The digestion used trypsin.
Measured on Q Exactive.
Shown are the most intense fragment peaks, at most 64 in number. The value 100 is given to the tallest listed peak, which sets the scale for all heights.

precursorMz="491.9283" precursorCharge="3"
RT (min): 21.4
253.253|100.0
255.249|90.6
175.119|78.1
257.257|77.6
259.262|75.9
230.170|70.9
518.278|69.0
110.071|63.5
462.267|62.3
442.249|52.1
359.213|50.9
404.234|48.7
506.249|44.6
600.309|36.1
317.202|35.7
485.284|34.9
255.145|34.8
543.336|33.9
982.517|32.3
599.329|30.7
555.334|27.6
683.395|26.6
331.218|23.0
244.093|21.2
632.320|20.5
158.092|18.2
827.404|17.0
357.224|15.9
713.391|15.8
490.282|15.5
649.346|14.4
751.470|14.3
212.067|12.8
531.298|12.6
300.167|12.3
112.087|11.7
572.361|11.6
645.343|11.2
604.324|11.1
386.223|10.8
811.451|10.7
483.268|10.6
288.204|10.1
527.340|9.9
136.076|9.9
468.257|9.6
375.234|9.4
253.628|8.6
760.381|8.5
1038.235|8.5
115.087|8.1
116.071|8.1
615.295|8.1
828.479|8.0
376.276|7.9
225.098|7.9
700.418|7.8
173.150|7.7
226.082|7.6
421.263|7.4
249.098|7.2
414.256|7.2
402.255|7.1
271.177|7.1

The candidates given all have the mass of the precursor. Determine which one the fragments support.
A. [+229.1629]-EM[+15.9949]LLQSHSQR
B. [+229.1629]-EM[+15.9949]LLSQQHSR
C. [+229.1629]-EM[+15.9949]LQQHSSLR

[+229.1629]-EM[+15.9949]LQQHSSLR (C). Matched b and y ion counts: 3 for A, 3 for B and 8 for C.

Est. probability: 99%
Fragment annotation: 110.071 = H immonium; 112.087 = R-NH3 immonium; 158.092 = y1-NH3; 175.119 = y1; 230.170 = cleaved tag; 271.177 = y2-NH3; 288.204 = y2; 300.167 = y5++; 331.218 = a1; 357.224 = y3-H2O; 359.213 = b1; 375.234 = y3; 442.249 = b2-CH4SO; 462.267 = y4; 506.249 = b2; 555.334 = b3-CH4SO; 599.329 = y5; 683.395 = b4-CH4SO; 811.451 = b5-CH4SO